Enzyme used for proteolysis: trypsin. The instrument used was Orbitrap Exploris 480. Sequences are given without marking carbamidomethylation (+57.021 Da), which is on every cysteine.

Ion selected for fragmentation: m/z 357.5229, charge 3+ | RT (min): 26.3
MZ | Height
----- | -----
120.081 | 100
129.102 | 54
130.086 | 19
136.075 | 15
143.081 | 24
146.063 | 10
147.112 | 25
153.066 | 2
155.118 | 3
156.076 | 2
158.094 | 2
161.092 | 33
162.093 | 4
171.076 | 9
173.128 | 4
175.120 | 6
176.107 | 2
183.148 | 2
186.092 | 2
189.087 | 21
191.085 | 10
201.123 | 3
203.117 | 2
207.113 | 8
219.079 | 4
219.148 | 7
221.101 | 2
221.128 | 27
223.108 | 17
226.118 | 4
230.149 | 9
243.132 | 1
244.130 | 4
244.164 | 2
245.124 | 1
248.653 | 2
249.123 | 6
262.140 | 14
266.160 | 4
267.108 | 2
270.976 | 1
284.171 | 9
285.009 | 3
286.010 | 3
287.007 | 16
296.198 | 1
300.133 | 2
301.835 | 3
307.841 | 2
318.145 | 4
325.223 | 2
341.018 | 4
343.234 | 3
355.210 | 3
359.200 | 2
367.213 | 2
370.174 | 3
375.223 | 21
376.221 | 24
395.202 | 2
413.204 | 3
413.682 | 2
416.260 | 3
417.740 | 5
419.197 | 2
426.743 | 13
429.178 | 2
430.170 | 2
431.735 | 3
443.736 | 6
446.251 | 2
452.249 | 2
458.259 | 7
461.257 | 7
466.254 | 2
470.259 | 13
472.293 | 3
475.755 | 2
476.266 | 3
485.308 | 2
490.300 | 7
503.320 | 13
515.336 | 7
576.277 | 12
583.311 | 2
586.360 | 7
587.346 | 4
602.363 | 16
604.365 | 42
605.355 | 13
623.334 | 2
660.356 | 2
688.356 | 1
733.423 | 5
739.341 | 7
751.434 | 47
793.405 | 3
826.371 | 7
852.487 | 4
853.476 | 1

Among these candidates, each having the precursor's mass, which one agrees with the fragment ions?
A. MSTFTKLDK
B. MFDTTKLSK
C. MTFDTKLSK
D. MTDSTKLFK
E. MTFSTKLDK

Answer A: MSTFTKLDK.

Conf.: 99%
Assignments: 120.081: imm F, 129.102: y1-H2O+, 130.086: y1-NH3+, 147.112: y1+, 161.092: int(ST-CO), 162.093: int(ST-CO) iso1, 171.076: int(ST-H2O), 189.087: int(ST), 191.085: a2+, 219.079: b2+, 221.128: int(TF-CO), 230.149: int(TK), 244.130: y2-H2O+, 249.123: int(TF), 262.140: y2+, 325.223: int(TKL-H2O), 343.234: int(TKL), 367.213: y6-H2O++, 375.223: y3+, 376.221: y6++, 417.740: y7-H2O++, 426.743: y7++, 458.259: int(TKLD), 461.257: y8-H2O++, 470.259: y8++, 485.308: y4-H2O+, 490.300: int(FTKL), 503.320: y4+, 586.360: y5-H2O+, 604.365: y5+, 733.423: y6-H2O+, 751.434: y6+, 852.487: y7+